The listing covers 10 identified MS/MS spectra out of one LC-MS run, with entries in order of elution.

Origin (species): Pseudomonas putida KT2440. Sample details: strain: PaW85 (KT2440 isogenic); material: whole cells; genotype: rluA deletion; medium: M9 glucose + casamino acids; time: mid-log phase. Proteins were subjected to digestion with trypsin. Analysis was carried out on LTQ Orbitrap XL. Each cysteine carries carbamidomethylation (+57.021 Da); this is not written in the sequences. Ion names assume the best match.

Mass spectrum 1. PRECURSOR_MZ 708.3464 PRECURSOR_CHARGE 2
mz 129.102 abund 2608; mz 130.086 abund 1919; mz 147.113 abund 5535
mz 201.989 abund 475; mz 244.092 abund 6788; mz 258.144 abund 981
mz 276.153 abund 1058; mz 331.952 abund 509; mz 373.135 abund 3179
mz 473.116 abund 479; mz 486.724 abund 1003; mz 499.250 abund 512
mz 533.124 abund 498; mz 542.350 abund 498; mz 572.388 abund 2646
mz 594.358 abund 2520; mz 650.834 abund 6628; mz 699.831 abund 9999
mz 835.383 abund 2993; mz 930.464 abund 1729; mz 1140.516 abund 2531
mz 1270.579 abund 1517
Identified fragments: 147.113 is y1 +K, 276.153 is y2 +E, 930.464 is y7, 650.834 is y10 2+ +QEL, 244.092 is b2 +DQ, 373.135 is b3 +E, 129.102 is y1-H2O, 130.086 is y1-NH3, 258.144 is y2-H2O, 699.831 is parent-NH3 2+
ID: DQELNRQQQEK [0.99]
Mods: none; Precursor error: -1.3 ppm; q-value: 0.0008

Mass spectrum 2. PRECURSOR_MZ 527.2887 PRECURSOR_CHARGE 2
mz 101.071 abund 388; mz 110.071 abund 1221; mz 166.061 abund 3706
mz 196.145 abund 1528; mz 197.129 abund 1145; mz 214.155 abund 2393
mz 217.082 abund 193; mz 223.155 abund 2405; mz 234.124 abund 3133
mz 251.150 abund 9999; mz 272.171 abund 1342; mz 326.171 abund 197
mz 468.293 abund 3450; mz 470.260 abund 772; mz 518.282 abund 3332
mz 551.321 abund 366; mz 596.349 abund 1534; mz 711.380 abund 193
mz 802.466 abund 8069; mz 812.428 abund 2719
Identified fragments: 272.171 is y2 +PR, 468.293 is y4 +PV, 596.349 is y5 +Q, 711.380 is y6 +D, 812.428 is y7 +T, 326.171 is b3-NH3, 101.071 is a1, 214.155 is a2, 518.282 is parent-H2O 2+
ID: QITDQPVPR [0.99]
Mods: none; Precursor error: +1.3 ppm; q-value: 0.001

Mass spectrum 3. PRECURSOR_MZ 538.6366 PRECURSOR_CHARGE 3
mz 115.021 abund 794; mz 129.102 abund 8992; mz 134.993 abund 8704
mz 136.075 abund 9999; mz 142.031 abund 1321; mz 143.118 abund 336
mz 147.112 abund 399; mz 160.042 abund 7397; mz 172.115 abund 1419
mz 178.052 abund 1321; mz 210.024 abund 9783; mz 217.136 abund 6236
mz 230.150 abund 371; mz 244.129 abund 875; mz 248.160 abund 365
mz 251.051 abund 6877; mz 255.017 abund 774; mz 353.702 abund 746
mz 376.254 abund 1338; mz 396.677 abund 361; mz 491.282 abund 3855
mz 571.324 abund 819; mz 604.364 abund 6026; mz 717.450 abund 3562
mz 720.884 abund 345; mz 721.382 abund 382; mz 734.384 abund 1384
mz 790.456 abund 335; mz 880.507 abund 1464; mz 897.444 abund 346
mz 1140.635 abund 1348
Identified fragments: 147.112 is y1 +K, 248.160 is y2 +T, 376.254 is y3 +K, 491.282 is y4 +D, 604.364 is y5 +I, 717.450 is y6 +L, 880.507 is y7 +Y, 1140.635 is y9 +PY, 571.324 is b5, 734.384 is b6 +Y, 897.444 is b7 +Y, 129.102 is y1-H2O, 230.150 is y2-H2O, 217.136 is a2, 244.129 is internal DK, 136.075 is Imm-Y
ID: MIKTPYYLIDKTK [0.99]
Mods: none; Precursor error: -1.2 ppm; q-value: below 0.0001

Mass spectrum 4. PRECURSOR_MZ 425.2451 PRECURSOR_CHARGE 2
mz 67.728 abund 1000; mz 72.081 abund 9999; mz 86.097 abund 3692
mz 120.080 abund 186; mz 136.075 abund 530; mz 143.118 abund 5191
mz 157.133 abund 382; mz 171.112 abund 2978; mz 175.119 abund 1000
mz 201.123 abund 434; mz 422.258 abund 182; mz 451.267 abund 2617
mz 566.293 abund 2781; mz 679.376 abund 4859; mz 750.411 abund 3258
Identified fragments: 175.119 is y1 +R, 451.267 is y3 +YL, 566.293 is y4 +D, 679.376 is y5 +L, 750.411 is y6 +A, 171.112 is b2 +VA, 143.118 is a2, 72.081 is Imm-V, 86.097 is Imm-L/I, 136.075 is Imm-Y
ID: VALDYLR [0.95]
Mods: none; Precursor error: +0.1 ppm; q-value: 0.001

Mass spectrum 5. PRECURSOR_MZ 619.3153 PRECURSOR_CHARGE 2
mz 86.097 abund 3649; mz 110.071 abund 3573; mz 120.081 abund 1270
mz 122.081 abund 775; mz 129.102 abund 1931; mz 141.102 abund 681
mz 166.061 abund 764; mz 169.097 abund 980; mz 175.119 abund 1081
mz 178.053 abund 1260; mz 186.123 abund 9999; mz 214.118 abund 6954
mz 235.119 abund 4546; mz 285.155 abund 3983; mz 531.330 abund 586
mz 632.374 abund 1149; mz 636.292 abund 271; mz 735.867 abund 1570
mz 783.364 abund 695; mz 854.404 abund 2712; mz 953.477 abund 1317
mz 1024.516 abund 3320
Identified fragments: 636.292 is y6, 783.364 is y7 +F, 854.404 is y8 +A, 953.477 is y9 +V, 1024.516 is y10 +A, 214.118 is b2 +NV, 285.155 is b3 +A, 129.102 is y1-H2O, 186.123 is a2, 120.081 is Imm-F
ID: NVAVAFSAAEMK [0.90]
Mods: none; Precursor error: -1.0 ppm; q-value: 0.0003

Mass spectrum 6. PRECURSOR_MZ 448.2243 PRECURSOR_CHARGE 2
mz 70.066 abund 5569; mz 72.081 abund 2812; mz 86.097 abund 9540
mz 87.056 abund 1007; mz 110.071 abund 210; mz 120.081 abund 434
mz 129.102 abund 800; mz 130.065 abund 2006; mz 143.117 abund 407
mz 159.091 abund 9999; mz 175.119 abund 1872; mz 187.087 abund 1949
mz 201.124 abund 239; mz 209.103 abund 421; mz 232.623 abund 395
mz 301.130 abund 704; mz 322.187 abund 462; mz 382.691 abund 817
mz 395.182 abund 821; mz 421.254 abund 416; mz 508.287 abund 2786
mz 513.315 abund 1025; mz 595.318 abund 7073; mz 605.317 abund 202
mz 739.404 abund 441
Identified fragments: 175.119 is y1 +R, 322.187 is y2 +F, 421.254 is y3 +V, 508.287 is y4 +S, 595.318 is y5 +S, 301.130 is b3 +GGW, 382.691 is y6-NH3 2+, 87.056 is a2, 72.081 is Imm-V, 120.081 is Imm-F, 159.091 is Imm-W
ID: GGWSSVFR [0.99]
Mods: none; Precursor error: -0.8 ppm; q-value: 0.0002
Apparently also in the isolation window: AHWPLPEQLPR/3 at m/z 448.58, with 209.103 is b2, 395.182 is b3, 513.315 is y4, 605.317 is b5, 739.404 is y6

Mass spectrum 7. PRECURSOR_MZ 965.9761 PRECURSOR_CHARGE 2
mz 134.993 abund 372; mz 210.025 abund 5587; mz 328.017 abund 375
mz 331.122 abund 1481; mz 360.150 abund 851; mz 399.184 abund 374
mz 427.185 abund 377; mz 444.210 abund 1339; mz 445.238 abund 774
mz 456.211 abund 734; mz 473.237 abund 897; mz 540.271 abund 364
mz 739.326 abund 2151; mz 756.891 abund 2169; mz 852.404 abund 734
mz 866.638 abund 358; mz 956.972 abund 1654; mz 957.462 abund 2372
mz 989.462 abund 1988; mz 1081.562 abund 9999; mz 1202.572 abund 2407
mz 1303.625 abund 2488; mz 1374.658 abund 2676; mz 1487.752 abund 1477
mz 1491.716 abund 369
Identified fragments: 739.326 is y7, 852.404 is y8 +I, 989.462 is y9 +H, 1202.572 is y12 +GGV, 1303.625 is y13 +T, 1374.658 is y14 +A, 1487.752 is y15 +L, 331.122 is b3 +QSD, 444.210 is b4 +I, 540.271 is b11 2+, 427.185 is b4-NH3, 956.972 is parent-H2O 2+, 957.462 is parent-NH3 2+
ID: QSDILATGGVHIGGTDFDK [0.90]
Mods: none; Precursor error: -2.9 ppm; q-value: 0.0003

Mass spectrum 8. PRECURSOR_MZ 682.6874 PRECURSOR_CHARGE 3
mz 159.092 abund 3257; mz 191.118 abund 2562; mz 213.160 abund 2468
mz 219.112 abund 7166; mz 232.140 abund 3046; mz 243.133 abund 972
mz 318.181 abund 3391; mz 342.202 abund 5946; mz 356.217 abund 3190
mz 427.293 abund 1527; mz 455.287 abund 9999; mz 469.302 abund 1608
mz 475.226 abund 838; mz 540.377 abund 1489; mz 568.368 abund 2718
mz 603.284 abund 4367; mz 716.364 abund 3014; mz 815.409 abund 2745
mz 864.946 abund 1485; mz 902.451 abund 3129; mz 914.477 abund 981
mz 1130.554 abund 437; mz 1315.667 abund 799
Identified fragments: 232.140 is y2 +GR, 475.226 is y4 +QD, 603.284 is y5 +Q, 716.364 is y6 +I, 902.451 is y7 +W, 1130.554 is y9 +EV, 1315.667 is y11 +GK, 815.409 is y13 2+ +WQ, 864.946 is y14 2+ +V, 914.477 is y15 2+ +V, 219.112 is b2 +FA, 318.181 is b3 +V, 191.118 is a2, 159.092 is Imm-W
ID: FAVVWQGKEVWIQQDGR [0.99]
Mods: none; Precursor error: -3.9 ppm; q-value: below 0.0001

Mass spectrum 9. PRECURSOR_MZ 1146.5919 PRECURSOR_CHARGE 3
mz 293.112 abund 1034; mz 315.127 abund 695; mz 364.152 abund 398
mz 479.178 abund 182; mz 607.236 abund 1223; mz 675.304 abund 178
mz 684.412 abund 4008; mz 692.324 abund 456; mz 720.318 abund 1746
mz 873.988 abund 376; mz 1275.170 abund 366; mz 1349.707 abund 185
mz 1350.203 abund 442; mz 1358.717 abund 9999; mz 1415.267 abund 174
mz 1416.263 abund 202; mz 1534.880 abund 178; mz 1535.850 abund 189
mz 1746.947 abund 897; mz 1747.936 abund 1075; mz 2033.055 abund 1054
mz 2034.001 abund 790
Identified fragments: 684.412 is y6, 1534.880 is y14, 1746.947 is y16 +PD, 873.988 is y16 2+, 1416.263 is y27 2+, 293.112 is b2 +YE, 364.152 is b3 +A, 479.178 is b4 +D, 607.236 is b5 +Q, 720.318 is b6 +I, 692.324 is a6, 1747.936 is y16 M+1
ID: YEADQIGADATLAQLMPDGHLTLTIDPVKGQR [0.90]
Mods: none; Precursor error: +7.0 ppm; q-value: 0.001

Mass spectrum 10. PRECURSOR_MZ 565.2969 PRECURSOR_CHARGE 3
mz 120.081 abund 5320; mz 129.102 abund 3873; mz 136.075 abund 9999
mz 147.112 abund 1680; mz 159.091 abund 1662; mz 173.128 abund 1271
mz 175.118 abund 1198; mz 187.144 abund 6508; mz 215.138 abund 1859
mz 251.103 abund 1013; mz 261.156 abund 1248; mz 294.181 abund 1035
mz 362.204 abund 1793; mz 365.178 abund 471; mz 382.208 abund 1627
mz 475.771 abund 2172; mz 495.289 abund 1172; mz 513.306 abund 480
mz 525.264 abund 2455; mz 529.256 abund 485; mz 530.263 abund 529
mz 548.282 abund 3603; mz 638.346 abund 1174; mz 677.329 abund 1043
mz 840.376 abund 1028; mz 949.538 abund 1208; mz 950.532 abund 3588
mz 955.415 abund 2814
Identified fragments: 147.112 is y1 +K, 261.156 is y2 +N, 362.204 is y3 +T, 548.282 is y4 +W, 677.329 is y5 +E, 840.376 is y6 +Y, 955.415 is y7 +D, 513.306 is b5, 129.102 is y1-H2O, 530.263 is y4-H2O, 382.208 is b4-H2O, 495.289 is b5-H2O, 136.075 is Imm-Y, 159.091 is Imm-W
ID: QALSLLLDYEWTNK [0.99]
Mods: none; Precursor error: -2.0 ppm; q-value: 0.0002